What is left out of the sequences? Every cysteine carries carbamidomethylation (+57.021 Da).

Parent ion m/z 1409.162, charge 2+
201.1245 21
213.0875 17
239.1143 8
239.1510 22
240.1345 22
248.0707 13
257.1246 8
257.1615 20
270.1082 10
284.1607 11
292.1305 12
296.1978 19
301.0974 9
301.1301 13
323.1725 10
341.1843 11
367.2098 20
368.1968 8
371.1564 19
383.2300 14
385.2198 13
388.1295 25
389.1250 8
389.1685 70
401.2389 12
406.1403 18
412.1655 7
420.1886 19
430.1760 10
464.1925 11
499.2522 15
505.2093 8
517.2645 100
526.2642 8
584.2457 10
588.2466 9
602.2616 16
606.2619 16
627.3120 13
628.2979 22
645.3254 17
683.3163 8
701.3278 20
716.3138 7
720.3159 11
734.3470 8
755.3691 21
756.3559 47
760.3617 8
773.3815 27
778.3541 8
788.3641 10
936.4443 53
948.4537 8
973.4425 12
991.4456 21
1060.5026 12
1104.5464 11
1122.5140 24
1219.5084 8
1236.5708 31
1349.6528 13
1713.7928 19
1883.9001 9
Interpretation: VTISCSASQGISNYLNWYQQKPDGT (confident)
Molecular formula: C122H185N33O42S | Backbone bonds with an ion: 13 of 24 | Specificity: one end was not made by the enzyme
Fragment annotation: y5 = 517.2645, y4 = 389.1685, y8 = 936.4443, y7-17 = 756.3559, y10 = 1236.5708, y7 = 773.3815, y9 = 1122.5140, y6-17 = 628.2979, b2 = 201.1245, b10 = 991.4456, y7-18 = 755.3691, b7-18 = 701.3278, QK internal = 257.1615, b3-18 = 296.1978, y14 = 1713.7928, y4-18 = 371.1564, YQQ internal = 420.1886, SCSA internal = 406.1403, y6 = 645.3254, PD internal = 213.0875, y5-18 = 499.2522, b4-18 = 383.2300, y6-18 = 627.3120, y11 = 1349.6528, NW internal = 301.1301, SC internal = 248.0707, QQK internal = 385.2198, b4 = 401.2389, b10-18 = 973.4425, YQ internal = 292.1305, NWY internal = 464.1925, KPD internal = 341.1843, b11 = 1104.5464, b8-18 = 788.3641, PDG internal = 270.1082, y16 = 1883.9001, QQ internal = 257.1246

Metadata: Protease used: trypsin. The mass spectrometer used was Q Exactive HF, with HCD as the fragmentation method.